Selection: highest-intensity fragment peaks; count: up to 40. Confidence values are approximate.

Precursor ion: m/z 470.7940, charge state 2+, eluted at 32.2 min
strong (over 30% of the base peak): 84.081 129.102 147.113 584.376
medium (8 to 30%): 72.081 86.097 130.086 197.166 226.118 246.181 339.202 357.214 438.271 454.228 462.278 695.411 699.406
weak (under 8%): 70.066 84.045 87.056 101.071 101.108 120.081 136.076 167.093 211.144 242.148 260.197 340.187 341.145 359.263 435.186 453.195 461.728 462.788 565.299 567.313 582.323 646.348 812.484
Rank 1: KLDPQIVK (0.99)
Mods: none
Molecular formula: C43H77N11O12
Theoretical neutral mass: 939.5753 Da
Mass error: -2.0 ppm
Cleavages seen: 6 of 7
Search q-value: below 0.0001
Source protein: Large ribosomal subunit protein mL40 (mRpL40, Q9VGP7)
Position in protein: 43-50
Organism: Drosophila melanogaster
Measured neutral mass: 939.573 Da
Matched peaks: 70.066 -> immonium P | 72.081 -> immonium V | 84.045 -> immonium Q-17 | 84.081 -> immonium K-17 | 86.097 -> immonium L/I | 101.071 -> immonium Q | 101.108 -> a1 | 129.102 -> y1-18 | 130.086 -> y1-17 | 147.113 -> y1 | 226.118 -> PQ internal | 242.148 -> QI internal | 246.181 -> y2 | 339.202 -> b3-18 | 340.187 -> b3-17 | 341.145 -> DPQ internal | 357.214 -> b3 | 359.263 -> y3 | 438.271 -> PQIV internal | 454.228 -> LDPQ internal | 462.278 -> parent-17^2+ | 565.299 -> b5-17 | 582.323 -> b5 | 584.376 -> y5 | 695.411 -> b6 | 699.406 -> y6 | 812.484 -> y7

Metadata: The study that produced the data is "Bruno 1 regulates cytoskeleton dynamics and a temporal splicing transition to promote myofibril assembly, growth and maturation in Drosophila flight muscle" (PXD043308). organism=Drosophila melanogaster. The sample: material: flight muscle. Digest: trypsin. The peptide ions were fragmented by HCD; the mass spectrometer was Q Exactive HF.